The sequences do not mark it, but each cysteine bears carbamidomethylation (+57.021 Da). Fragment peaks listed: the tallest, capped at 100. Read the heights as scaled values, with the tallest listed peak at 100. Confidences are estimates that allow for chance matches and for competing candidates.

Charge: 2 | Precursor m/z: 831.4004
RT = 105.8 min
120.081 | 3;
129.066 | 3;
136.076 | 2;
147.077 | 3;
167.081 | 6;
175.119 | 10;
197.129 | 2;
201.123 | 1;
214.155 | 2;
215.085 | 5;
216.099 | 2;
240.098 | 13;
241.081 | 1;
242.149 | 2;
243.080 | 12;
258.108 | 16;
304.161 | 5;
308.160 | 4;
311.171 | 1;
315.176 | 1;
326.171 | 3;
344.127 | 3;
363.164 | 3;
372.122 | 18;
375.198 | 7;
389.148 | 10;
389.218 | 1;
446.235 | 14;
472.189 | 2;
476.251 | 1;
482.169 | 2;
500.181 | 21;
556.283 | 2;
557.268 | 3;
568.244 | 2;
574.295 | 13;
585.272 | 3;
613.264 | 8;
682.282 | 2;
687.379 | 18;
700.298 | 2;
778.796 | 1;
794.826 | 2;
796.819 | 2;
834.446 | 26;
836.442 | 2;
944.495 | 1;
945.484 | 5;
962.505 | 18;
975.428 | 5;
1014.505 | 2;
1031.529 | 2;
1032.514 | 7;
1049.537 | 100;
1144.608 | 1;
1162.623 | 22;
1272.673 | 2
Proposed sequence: (-17.03)-QMEQISQFLQAAER, very strong, 99%
Intensity explained: 92% | Neutral mass: 1660.786 Da | Order not fixed by the main ion series: Q1-M2
Annotation:
  120.081 immonium F
  175.119 y1+
  201.123 internal IS
  214.155 internal QI-CO
  215.085 a2+
  216.099 internal SQ
  240.098 internal EQ-H2O
  242.149 internal QI
  243.080 b2+
  258.108 internal EQ
  304.161 y2+
  344.127 a3+
  363.164 internal SQF
  372.122 b3+
  375.198 y3+
  389.148 internal MEQ
  389.218 internal QFL
  446.235 y4+
  472.189 a4+
  476.251 internal ISQF
  482.169 b4-H2O+
  500.181 b4+
  556.283 y5-H2O+
  557.268 y5-NH3+
  574.295 y5+
  585.272 a5+
  613.264 b5+
  682.282 b6-H2O+
  687.379 y6+
  700.298 b6+
  834.446 y7+
  944.495 y8-H2O+
  945.484 y8-NH3+
  962.505 y8+
  975.428 b8+
  1031.529 y9-H2O+
  1032.514 y9-NH3+
  1049.537 y9+
  1144.608 y10-H2O+
  1162.623 y10+
  1272.673 y11-H2O+

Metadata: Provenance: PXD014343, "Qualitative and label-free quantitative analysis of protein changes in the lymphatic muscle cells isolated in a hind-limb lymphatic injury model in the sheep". This one is from Ovis aries. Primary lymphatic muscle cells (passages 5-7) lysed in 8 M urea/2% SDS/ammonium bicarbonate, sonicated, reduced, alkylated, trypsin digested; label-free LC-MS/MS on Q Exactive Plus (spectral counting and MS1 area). Recorded for this sample: material: primary lymphatic muscle cells (cultured); medium: DMEM high glucose with 10% fetal bovine serum; pooling: cells pooled from three sheep by leg of origin. Proteolytic enzyme: trypsin.